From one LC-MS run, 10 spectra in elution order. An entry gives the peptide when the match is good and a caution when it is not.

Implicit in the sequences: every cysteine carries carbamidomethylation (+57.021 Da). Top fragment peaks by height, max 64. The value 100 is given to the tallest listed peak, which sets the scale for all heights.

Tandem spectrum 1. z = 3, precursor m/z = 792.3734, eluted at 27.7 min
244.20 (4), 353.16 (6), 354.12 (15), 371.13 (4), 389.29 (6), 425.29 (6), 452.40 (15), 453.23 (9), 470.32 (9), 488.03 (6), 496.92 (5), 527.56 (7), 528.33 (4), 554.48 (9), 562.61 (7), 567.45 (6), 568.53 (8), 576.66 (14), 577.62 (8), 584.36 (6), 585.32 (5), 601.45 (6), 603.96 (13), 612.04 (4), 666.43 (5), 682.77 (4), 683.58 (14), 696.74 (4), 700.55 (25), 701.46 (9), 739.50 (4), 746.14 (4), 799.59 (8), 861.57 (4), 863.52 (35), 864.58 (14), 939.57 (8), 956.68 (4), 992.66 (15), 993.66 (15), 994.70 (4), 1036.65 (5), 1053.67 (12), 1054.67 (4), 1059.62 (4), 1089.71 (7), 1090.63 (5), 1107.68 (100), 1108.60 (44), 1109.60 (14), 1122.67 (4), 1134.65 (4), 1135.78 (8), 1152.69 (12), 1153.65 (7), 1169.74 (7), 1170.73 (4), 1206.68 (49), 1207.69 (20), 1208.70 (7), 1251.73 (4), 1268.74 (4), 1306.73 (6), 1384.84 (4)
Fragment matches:
389.29 y_3
700.55 y_6
863.52 y_7
992.66 y_8
496.92 y_8++
1107.68 y_9
554.48 y_9++
1206.68 y_10
603.96 y_10++
470.32 b_4
956.68 b_8
1169.74 b_10
1268.74 b_11
1089.71 y_9-H2O
452.40 b_4-H2O
939.57 b_8-NH3
1053.67 b_9-NH3
1152.69 b_10-NH3
576.66 b_10-H2O++
1251.73 b_11-NH3
683.58 b_12-H2O++
701.46 y_6 isotope
864.58 y_7 isotope
1054.67 b_9-NH3 isotope
1108.60 y_9 isotope
1153.65 b_10-NH3 isotope
1170.73 b_10 isotope
1207.69 y_10 isotope
Assignment: QNQVKDNENVVN[+0.9840]EYSSHLEK [high]
Bond coverage: 8 of 19; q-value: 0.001

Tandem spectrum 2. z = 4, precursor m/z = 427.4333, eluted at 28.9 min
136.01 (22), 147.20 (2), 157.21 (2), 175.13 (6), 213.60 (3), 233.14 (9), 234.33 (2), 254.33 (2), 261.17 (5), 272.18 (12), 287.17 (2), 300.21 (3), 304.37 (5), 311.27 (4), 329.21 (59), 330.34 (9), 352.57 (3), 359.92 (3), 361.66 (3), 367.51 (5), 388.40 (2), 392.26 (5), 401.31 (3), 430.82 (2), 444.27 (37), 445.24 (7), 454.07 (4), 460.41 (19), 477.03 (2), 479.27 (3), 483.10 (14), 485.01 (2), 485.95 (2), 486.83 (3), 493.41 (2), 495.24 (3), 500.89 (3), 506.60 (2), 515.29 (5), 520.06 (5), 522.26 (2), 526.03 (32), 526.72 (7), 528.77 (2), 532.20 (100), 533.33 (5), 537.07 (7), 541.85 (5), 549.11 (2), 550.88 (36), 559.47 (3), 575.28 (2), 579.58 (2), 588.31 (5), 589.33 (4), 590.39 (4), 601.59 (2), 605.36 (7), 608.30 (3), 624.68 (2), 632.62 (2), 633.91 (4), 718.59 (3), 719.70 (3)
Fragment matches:
175.13 y_1
272.18 y_2
329.21 y_3
444.27 y_4
495.24 y_9++
588.31 y_11++
483.10 y_13+++
261.17 b_2
550.88 b_10++
233.14 a_2
532.20 b_4 or y_14+++
136.01 Imm-Y
445.24 y_4 isotope
Assignment: IFRDGEESGAYDGPR plus a calcium ion in place of two protons (+37.947 Da), site not determined [high]

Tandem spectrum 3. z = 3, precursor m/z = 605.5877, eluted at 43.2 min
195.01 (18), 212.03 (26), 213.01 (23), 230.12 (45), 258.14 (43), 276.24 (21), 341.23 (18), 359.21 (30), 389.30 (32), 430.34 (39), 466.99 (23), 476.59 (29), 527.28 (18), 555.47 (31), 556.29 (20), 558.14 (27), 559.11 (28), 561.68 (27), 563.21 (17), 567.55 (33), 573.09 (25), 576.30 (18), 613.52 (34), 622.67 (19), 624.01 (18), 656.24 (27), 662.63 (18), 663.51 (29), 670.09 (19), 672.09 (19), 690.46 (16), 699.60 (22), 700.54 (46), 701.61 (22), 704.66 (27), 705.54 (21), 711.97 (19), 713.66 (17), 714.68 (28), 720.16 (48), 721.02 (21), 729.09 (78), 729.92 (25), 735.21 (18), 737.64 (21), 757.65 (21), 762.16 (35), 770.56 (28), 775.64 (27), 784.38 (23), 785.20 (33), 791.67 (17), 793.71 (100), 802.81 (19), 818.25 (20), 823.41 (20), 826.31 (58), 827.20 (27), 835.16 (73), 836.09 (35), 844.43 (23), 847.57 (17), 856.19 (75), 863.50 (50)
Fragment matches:
276.24 y_2
389.30 y_3
613.52 y_5
700.54 y_6
863.50 y_7
573.09 y_9++
672.09 y_11++
729.09 y_12++
793.71 y_13++
567.55 y_14+++
230.12 b_2
359.21 b_3
770.56 b_13++
835.16 b_14++
701.61 y_6 isotope
Assignment: DNENVVNEYSSHLEK + a calcium ion in place of two protons (+37.947 Da) (site open) [high]

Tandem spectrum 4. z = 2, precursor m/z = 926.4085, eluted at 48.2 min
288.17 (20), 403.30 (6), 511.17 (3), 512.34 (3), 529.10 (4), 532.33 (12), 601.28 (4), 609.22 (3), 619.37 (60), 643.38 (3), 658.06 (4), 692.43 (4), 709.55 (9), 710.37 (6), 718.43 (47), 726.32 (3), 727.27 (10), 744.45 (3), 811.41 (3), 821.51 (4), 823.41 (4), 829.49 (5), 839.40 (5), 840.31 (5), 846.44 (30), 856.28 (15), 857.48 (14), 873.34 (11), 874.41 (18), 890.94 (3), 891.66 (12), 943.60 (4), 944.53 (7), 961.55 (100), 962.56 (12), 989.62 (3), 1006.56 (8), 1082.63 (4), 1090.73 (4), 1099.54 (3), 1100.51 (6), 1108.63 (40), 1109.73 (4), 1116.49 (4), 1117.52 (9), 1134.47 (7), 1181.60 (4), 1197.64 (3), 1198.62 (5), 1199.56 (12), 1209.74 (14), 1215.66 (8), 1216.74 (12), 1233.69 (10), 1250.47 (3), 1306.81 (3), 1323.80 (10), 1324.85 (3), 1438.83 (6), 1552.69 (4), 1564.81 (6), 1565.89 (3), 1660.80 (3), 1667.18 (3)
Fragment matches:
288.17 y_2
403.30 y_3
532.33 y_4
619.37 y_5
718.43 y_6
846.44 y_7
961.55 y_8
1108.63 y_9
1209.74 y_10
1323.80 y_11
1438.83 y_12
1552.69 y_13
890.94 y_15++
529.10 b_5
643.38 b_6
744.45 b_7
1006.56 b_9
1134.47 b_10
1233.69 b_11
1564.81 b_14
601.28 y_5-H2O
829.49 y_7-NH3
943.60 y_8-H2O
944.53 y_8-NH3
1090.73 y_9-H2O
1306.81 y_11-NH3
511.17 b_5-H2O
726.32 b_7-H2O
727.27 b_7-NH3
873.34 b_8-H2O
874.41 b_8-NH3
989.62 b_9-NH3
1116.49 b_10-H2O
1117.52 b_10-NH3
1215.66 b_11-H2O
1216.74 b_11-NH3
1660.80 b_15-NH3
962.56 y_8 isotope
1109.73 y_9 isotope
1324.85 y_11 isotope
1565.89 b_14 isotope
Assignment: ANNNDNTFN[+0.9840]QVSEDLR [very high]
Bond coverage: 13 of 15; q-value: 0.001

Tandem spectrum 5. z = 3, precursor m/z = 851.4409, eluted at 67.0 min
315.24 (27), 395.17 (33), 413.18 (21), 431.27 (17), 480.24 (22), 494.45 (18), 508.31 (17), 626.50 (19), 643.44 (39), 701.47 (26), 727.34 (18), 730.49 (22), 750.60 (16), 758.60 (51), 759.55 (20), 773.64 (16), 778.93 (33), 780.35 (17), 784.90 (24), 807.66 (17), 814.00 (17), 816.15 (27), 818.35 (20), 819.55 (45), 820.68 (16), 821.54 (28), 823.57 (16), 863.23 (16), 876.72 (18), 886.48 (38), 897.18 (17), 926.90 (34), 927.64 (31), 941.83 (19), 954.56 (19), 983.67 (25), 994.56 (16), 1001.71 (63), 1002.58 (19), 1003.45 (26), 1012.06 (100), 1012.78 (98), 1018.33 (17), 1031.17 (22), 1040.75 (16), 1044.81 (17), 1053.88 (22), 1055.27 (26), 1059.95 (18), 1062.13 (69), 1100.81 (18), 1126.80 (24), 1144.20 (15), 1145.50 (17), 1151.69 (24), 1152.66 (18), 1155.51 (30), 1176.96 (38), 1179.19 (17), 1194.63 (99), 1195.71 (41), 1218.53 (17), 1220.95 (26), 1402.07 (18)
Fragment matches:
315.24 y_3
643.44 y_6
758.60 y_7
886.48 y_8
1001.71 y_9
1100.81 y_10
701.47 y_13++
819.55 y_15++
876.72 y_16++
926.90 y_17++
1012.06 y_19++
1176.96 y_22++
784.90 y_22+++
814.00 y_23+++
431.27 b_4
1151.69 b_11
727.34 b_14++
1155.51 b_22++
626.50 y_6-NH3
413.18 b_4-H2O
1194.63 b_23-H2O++
983.67 y_18++ or y_9-H2O
759.55 y_7 isotope
1002.58 y_9 isotope
1152.66 b_11 isotope
Assignment: ISTEVGITNVDLSTVDKDQSIAPK + a sodium ion in place of a proton (+21.982 Da) (site open) [high]

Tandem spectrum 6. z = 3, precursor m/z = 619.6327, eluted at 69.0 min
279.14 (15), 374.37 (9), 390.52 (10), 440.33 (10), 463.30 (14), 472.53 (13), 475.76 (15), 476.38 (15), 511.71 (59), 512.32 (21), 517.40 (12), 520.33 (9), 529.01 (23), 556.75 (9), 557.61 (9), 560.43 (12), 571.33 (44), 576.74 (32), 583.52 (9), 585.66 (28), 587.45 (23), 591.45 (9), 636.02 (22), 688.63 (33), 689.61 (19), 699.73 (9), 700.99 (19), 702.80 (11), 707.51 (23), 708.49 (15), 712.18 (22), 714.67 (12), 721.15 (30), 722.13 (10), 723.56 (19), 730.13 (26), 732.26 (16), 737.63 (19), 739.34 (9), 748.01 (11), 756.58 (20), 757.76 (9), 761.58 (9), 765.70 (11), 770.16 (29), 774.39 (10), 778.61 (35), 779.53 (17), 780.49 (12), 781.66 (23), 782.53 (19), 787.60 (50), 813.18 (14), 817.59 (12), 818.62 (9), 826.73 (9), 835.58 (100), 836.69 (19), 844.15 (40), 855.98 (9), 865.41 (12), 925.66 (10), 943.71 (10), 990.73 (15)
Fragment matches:
374.37 y_3
587.45 y_5
688.63 y_6
835.58 y_7
475.76 y_8++
730.13 y_12++
787.60 y_13++
844.15 y_14++
511.71 b_9++
585.66 b_10++
636.02 b_11++
855.98 b_15++
817.59 y_7-H2O
778.61 y_13-H2O++
689.61 y_6 isotope
836.69 y_7 isotope
Assignment: GLIDEVNQDFTGRINK and a calcium ion in place of two protons (+37.947 Da), position not fixed by the fragments [high]

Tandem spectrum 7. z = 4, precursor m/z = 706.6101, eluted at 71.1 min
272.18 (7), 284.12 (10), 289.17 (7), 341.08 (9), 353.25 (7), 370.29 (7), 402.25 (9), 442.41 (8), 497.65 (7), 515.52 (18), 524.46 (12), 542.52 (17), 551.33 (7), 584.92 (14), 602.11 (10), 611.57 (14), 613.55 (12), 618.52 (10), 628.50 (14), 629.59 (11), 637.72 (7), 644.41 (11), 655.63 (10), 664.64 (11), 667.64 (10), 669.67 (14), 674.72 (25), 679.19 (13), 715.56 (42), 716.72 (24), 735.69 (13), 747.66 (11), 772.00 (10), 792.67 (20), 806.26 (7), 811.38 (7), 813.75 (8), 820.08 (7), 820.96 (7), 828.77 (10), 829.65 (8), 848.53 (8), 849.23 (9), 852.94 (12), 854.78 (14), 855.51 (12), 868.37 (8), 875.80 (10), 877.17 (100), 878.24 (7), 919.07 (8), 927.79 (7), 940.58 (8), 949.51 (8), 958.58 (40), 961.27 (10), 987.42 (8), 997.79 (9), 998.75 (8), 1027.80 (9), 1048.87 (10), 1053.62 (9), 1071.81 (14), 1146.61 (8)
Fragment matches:
551.33 y_4
664.64 y_5
792.67 y_7
618.52 y_11++
828.77 y_14++
877.17 y_15++
1048.87 y_18++
370.29 b_4
542.52 b_6
958.58 b_9
1071.81 b_10
524.46 b_6-H2O
940.58 b_9-H2O
735.69 y_6 or y_13++
Assignment: LGAQATWTELPWPHTKVDGALCTE[+14.0157]K [moderate]; or LGAQATWTELPWPHTKVDGALCTEK[+14.0157] [very low]
Same sequence; the site is what is uncertain.

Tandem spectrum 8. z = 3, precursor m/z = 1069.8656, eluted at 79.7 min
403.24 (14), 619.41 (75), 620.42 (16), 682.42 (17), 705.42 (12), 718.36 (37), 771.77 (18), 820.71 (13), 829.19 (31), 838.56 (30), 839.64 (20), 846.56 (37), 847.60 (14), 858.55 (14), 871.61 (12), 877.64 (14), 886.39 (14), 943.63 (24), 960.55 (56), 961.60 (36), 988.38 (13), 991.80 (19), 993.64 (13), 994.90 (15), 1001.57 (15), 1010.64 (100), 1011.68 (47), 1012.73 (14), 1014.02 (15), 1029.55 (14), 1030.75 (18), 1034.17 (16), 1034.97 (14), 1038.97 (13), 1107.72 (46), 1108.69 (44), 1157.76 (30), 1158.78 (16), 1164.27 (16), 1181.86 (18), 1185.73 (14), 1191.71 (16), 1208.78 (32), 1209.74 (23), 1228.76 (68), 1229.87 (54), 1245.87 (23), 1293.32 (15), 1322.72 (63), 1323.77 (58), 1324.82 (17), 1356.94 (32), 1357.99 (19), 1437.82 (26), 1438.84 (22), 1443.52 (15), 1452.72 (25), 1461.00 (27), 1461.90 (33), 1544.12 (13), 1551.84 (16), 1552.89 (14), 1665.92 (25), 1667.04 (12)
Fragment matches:
403.24 y_3
619.41 y_5
718.36 y_6
846.56 y_7
960.55 y_8
1107.72 y_9
1208.78 y_10
1322.72 y_11
1437.82 y_12
1551.84 y_13
1665.92 y_14
1185.73 y_21++
682.42 b_6
838.56 b_7
1010.64 b_9
1157.76 b_10
1228.76 b_11
1356.94 b_12
829.19 b_15++
886.39 b_16++
943.63 b_17++
1181.86 b_21++
1245.87 b_22++
1461.00 b_26++
1191.71 y_10-NH3
993.64 b_9-NH3
991.80 b_18-H2O++
620.42 y_5 isotope
839.64 b_7 isotope
847.60 y_7 isotope
961.60 y_8 isotope
1011.68 b_9 isotope
1158.78 b_10 isotope
1209.74 y_10 isotope
1229.87 b_11 isotope
1323.77 y_11 isotope
1357.99 b_12 isotope
1438.84 y_12 isotope
1552.89 y_13 isotope
1667.04 y_14 isotope
Assignment: NIVEILRGDFAKAN[+0.9840]NNDNTFNQVSEDLR [low]; or NIVEILRGDFAKANN[+0.9840]NDNTFNQVSEDLR [very low]; or NIVEILRGDFAKANNN[+0.9840]DNTFNQVSEDLR [very low]
Same sequence; the site is what is uncertain.

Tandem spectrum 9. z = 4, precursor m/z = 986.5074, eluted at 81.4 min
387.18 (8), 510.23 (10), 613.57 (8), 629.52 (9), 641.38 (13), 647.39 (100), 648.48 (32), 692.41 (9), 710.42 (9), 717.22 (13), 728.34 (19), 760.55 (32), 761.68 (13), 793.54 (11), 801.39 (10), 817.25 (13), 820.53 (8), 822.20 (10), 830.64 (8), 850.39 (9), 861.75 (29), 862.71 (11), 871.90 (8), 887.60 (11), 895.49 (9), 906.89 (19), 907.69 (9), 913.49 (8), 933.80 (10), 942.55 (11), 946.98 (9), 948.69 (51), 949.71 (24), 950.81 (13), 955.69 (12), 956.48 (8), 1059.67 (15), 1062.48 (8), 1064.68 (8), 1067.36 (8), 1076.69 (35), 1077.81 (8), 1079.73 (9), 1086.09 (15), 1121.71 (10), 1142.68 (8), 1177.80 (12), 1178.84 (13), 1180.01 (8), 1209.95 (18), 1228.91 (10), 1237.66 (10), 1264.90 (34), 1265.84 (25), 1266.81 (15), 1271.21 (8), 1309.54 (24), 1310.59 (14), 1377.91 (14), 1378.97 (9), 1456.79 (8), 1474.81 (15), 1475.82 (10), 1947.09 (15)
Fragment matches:
387.18 y_3
647.39 y_5
760.55 y_6
861.75 y_7
948.69 y_8
1076.69 y_9
1177.80 y_10
1264.90 y_11
1377.91 y_12
1086.09 y_19++
641.38 b_6
728.34 b_7
1474.81 b_14
887.60 b_16++
629.52 y_5-H2O
1059.67 y_9-NH3
510.23 b_5-H2O
710.42 b_7-H2O
1456.79 b_14-H2O
648.48 y_5 isotope
761.68 y_6 isotope
862.71 y_7 isotope
949.71 y_8 isotope
1077.81 y_9 isotope
1265.84 y_11 isotope
1378.97 y_12 isotope
1475.82 b_14 isotope
Assignment: EGFGHLSPTGNTEFWLGN[+0.9840]EKIHLISTQSTIPYVLR [low]; or EGFGHLSPTGNTEFWLGNEKIHLISTQ[+0.9840]STIPYVLR [very low]; or EGFGHLSPTGNTEFWLGNEKIHLISTQSTIPYVLR as its M+1 isotope [very low]

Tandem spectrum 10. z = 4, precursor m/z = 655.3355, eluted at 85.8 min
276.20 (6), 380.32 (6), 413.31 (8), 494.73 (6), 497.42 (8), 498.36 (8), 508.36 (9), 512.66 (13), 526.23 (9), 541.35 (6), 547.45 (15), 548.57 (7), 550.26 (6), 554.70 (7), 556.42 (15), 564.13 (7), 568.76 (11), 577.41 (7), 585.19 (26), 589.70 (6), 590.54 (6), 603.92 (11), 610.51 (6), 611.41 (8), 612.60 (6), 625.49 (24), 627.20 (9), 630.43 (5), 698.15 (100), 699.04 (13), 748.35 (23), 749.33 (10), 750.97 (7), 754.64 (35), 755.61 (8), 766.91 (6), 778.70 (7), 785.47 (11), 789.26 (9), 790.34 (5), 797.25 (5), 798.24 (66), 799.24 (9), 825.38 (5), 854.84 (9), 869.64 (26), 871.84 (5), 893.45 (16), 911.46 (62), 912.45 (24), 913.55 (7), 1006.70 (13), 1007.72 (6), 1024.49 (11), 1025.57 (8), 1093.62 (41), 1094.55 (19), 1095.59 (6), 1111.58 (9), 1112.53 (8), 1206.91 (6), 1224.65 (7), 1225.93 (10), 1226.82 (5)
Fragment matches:
276.20 y_2
413.31 y_3
526.23 y_4
625.49 y_5
785.47 y_6
585.19 y_9++
698.15 y_11++
754.64 y_12++
798.24 y_13++
854.84 y_14++
748.35 b_6
911.46 b_7
1024.49 b_8
1111.58 b_9
556.42 b_9++
1224.65 b_10
508.36 y_4-H2O
789.26 y_13-H2O++
893.45 b_7-H2O
603.92 b_10-H2O++
749.33 b_6 isotope
912.45 b_7 isotope
1025.57 b_8 isotope
Assignment: MPCTE[+14.0157]DYLSLILNRLCVLHEK [low]; or MPCTED[+14.0157]YLSLILNRLCVLHEK [low]
Same sequence; the site is what is uncertain.

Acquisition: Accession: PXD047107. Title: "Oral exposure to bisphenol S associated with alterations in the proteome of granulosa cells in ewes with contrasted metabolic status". organism=Ovis aries. Sample details: strain: Ile-de-France; material: granulosa cells from preovulatory follicles; fraction: gel band 2. Peptides were produced with trypsin as the protease. The mass spectrometer used for acquisition was LTQ Orbitrap Velos. Fragment tolerance: 0.5 m/z.